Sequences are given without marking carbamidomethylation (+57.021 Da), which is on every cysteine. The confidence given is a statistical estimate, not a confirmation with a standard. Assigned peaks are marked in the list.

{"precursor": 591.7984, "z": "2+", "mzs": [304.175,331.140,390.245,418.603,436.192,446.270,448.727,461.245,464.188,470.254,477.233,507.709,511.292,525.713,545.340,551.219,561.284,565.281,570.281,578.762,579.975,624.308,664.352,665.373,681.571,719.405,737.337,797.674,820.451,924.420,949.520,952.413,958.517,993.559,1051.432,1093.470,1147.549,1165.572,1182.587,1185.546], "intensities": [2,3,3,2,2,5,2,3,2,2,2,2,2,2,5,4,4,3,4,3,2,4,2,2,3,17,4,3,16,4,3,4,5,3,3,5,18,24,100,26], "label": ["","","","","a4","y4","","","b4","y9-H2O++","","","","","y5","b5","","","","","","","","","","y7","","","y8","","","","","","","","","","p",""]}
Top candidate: (-17.03)-QNHTSSVSIAR (near certain, 99%)
Formula: C48H79N17O18 | Calculated monoisotopic mass: 1181.5789 Da | Error: +2.8 ppm | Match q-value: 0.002 | Taxon: Mus musculus | Order not shown by the fragments: Q1-H3, S8-R11

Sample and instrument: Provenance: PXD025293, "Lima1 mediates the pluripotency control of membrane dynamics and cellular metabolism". Material from Mus musculus was analysed. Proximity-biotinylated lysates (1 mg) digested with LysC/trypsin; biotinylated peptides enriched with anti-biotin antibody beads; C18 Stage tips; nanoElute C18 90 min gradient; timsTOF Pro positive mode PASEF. Conditions of this sample: treatment: proximity-dependent biotinylation of Lima1 interactors; extract: anti-biotin antibody enrichment of biotinylated peptides. The sample was digested using trypsin. Spectrometer: timsTOF Pro. Note that fragments of known charge are reported as if singly charged.